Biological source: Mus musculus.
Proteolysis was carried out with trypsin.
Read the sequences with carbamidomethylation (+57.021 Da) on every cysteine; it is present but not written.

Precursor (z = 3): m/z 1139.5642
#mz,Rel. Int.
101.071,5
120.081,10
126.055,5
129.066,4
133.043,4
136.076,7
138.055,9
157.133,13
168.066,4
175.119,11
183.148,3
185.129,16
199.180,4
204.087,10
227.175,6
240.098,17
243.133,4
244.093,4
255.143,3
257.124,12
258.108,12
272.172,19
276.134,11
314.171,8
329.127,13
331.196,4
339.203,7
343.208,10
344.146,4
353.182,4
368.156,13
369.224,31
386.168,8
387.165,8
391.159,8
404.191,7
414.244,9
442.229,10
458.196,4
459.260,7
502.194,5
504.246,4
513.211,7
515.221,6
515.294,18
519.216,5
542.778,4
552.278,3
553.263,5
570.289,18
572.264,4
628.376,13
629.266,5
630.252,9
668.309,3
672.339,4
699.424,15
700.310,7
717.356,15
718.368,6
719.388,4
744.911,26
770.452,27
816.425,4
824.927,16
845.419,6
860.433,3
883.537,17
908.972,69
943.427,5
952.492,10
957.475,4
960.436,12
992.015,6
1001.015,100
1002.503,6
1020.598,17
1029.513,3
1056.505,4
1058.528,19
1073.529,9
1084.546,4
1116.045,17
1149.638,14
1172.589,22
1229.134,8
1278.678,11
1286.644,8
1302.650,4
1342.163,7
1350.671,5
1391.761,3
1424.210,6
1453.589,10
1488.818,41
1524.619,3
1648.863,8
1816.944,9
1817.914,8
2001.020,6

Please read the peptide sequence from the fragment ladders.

The precursor ion (m/z 1139.5642, charge 3+) has a neutral mass of 3415.671 Da.

For the y series, read from the C-terminus and start from water plus a proton (19.018):
y1 175.119: +156.101 = R
y2 272.172: +97.053 = P
y3 343.208: +71.036 = A
y4 414.244: +71.036 = A
y5 515.294: +101.050 = T
y6 628.376: +113.082 = L/I
y7 699.424: +71.048 = A
y8 770.452: +71.028 = A
y9 883.537: +113.085 = L/I
y10 1020.598: +137.061 = H
y11 1149.638: +129.040 = E
y12 1278.678: +129.040 = E
y13 1391.761: +113.083 = L/I
y14 1488.818: +97.057 = P
y15 1648.863: +160.045 = C(+57.02)
y17 1816.944: +168.081 = a mass that would fit A + P
y19 2001.020: +184.076 = a mass that would fit P + S
How far from the last y ion to MH+? 1415.66 = a stretch that the mass alone does not identify

b fragments, read from the N-terminus, starting with one proton (1.007):
b2 185.129: +184.122 = a mass that would fit A + L/I
b3 314.171: +129.042 = E
b4 442.229: +128.058 = Q
b5 570.289: +128.060 = Q
b6 717.356: +147.067 = F
b7 845.419: +128.063 = Q
b8 960.436: +115.017 = D
b9 1073.529: +113.093 = L/I

From b 1073.529, y 2001.020 and the neutral mass: 343.14 = a stretch that the mass alone does not identify

Putting the steps together: [184.122]EQQFQDL[343.14][184.076][168.081]CPLEEHLAALTAAPR. This is not a full sequence. L is written for L/I.

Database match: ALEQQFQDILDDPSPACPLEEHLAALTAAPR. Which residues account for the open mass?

AL accounts for the 184.122 gap (calc. 184.121).
LDD accounts for the 343.14 gap (calc. 343.138).
PS accounts for the 184.076 gap (calc. 184.085).
PA accounts for the 168.081 gap (calc. 168.090).
Total: 3415.672 Da calculated, 3415.671 Da from the precursor.

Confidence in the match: 99%
Assigned peaks: 1001.02 y19++, 908.97 y17++, 1488.82 y14, 770.45 y8, 744.91 y14++, 1172.59 y22++, 1058.53 y20++, 272.17 y2, 570.29 b5, 515.29 y5, 1020.60 y10, 1116.05 y21++, 240.10 internal EQ-H2O, 883.54 y9, 185.13 b2, 824.93 y15++, 717.36 b6, 699.42 y7, 1149.64 y11, 157.13 a2, 368.16 internal EQQ-H2O, 628.38 y6, 329.13 internal PAC, 257.12 internal QQ, 258.11 internal EQ, 960.44 b8, 1278.68 y12, 175.12 y1, 276.13 internal QF, 442.23 b4, 343.21 y3, 952.49 y18++, 120.08 imm(F), 1073.53 b9, 1816.94 y17, 414.24 y4, 314.17 b3, 1648.86 y15, 1286.64 y24++, 391.16 internal FQD, 386.17 internal EQQ, 1229.13 y23++, 404.19 internal QQF, 513.21 internal PSPAC, 1342.16 y25-NH3++, 992.02 y19-H2O++, 845.42 b7, 1424.21 y26++, 2001.02 y19, 227.18 internal IL, 519.22 internal QFQD, 101.07 imm(Q), 553.26 b5-NH3, 1350.67 y25++, 943.43 b8-NH3, 353.18 internal PSPA, 816.43 y15-NH3++, 244.09 internal QD, 1056.51 b9-NH3, 344.15 internal LDD, 243.13 internal LE, 199.18 internal IL-CO, 133.04 imm(C(cam)), 504.25 internal FQDI, 255.14 y2-NH3, 1391.76 y13, 552.28 b5-H2O, 668.31 internal PACPLE